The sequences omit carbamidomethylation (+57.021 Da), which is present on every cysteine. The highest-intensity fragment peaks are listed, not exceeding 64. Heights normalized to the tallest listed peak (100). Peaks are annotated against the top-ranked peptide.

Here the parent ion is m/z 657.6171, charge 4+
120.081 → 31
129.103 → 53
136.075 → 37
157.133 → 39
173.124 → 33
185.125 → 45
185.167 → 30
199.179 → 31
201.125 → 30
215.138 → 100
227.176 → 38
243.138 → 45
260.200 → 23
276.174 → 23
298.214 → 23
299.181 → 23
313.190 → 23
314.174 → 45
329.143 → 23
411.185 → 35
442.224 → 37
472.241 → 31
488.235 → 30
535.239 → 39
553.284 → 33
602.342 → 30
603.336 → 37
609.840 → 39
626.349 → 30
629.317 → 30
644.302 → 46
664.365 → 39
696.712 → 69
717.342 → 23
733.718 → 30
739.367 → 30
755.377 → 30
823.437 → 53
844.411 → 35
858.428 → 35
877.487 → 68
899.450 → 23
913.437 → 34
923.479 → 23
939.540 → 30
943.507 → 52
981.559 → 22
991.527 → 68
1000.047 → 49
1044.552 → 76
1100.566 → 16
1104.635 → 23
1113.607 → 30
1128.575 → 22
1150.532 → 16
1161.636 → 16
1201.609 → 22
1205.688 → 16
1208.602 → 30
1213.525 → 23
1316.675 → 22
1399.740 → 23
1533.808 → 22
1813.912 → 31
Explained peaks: 1044.552 y(18)++ | 696.712 y(18)+++ | 877.487 y(7) | 991.527 y(8) | 129.103 y(1)-H2O | 943.507 y(16)-H2O++ | 157.133 a(2) | 664.365 y(5) | 603.336 y(10)++ | 472.241 internal EQTL | 120.081 imm(F) | 626.349 internal PSKELA | 313.190 internal PSK | 329.143 internal AEQ | 298.214 b(3) | 1104.635 y(9) | 981.559 b(9) | 1316.675 y(11)-NH3 | 1533.808 y(13) | 1100.566 y(19)-NH3++
First choice: ALIIEPSKELAEQTLNNVNQFKK
Reliability: fairly high, 90%
Formula: C117H195N31O37
Calculated monoisotopic mass: 2626.4330 Da
Intensity explained: 35%
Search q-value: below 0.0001
Stretches of unproven order: A1-I3, I4-E5, P6-E9, A11-Q13, N17-V18, N19-K23

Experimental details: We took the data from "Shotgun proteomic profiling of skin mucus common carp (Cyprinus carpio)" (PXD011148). The material is from Cyprinus carpio. Experimental condition: material: skin mucus; treatment: non-exposed control; group: non-exposed control. The protease used was trypsin. Tandem mass spectra were obtained on TripleTOF 5600.